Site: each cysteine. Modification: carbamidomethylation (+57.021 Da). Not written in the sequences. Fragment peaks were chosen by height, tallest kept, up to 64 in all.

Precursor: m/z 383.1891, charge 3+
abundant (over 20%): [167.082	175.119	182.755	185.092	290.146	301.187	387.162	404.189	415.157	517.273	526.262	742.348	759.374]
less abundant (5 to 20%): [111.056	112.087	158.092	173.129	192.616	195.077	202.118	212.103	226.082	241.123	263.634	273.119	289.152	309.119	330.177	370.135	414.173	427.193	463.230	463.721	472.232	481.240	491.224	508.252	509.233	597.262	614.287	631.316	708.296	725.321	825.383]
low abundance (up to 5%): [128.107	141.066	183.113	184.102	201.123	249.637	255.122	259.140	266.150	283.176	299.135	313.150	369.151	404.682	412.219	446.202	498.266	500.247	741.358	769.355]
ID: [Dimethyl]-QTMQNLNDR
Estimated probability: 0.90
Theoretical neutral mass: 1146.5452 Da; Share of listed intensity explained: 42%; Cleavages seen: 6 of 8; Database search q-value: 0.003; Observed mass: 1146.545 Da; Stretches of unproven order: Q1-M3
Assigned peaks: 175.119: y1, 290.146: y2, 404.189: y3, 517.273: y4, 259.140: y4^2+, 631.316: y5, 759.374: y6, 158.092: y1-NH3, 273.119: y2-NH3, 387.162: y3-NH3, 500.247: y4-NH3, 614.287: y5-NH3, 741.358: y6-H2O, 742.348: y6-NH3, 112.087: R-NH3 immonium

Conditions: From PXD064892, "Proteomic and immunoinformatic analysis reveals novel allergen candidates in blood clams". Cleavage enzyme: trypsin. Tandem mass spectra were obtained on Orbitrap Exploris 240.